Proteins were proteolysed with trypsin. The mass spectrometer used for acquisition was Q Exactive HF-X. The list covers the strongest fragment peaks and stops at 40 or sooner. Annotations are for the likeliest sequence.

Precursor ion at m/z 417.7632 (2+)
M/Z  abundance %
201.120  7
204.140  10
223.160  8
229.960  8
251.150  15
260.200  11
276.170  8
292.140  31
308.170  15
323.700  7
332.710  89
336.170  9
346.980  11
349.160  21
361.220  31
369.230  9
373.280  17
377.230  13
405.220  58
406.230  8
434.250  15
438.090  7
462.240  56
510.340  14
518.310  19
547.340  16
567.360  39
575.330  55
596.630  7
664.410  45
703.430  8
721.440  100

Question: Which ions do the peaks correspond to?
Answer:
260.20  y2 +IK
373.28  y3 +L
510.34  y4 +H
567.36  y5 +G
664.41  y6 +P
332.71  y6(2+)
721.44  y7 +G
361.22  y7(2+)
462.24  b5
575.33  b6 +L
434.25  a5
251.15  internal HL
292.14  internal PGH
308.17  internal GHL
349.16  internal GPGH
518.31  internal PGHLI

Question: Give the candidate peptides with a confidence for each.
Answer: IGPGHLIK
Confidence in the match: 99%

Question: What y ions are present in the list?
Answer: y2, y3, y4, y5, y6 and y7.

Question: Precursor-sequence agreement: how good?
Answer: A theoretical m/z of 417.7634 puts the error at -0.6 ppm.

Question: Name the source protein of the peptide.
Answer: Kynurenine--oxoglutarate transaminase 3 (Kyat3, Q58FK9), residues 293 to 300 (other genes whose proteins hold it: 1).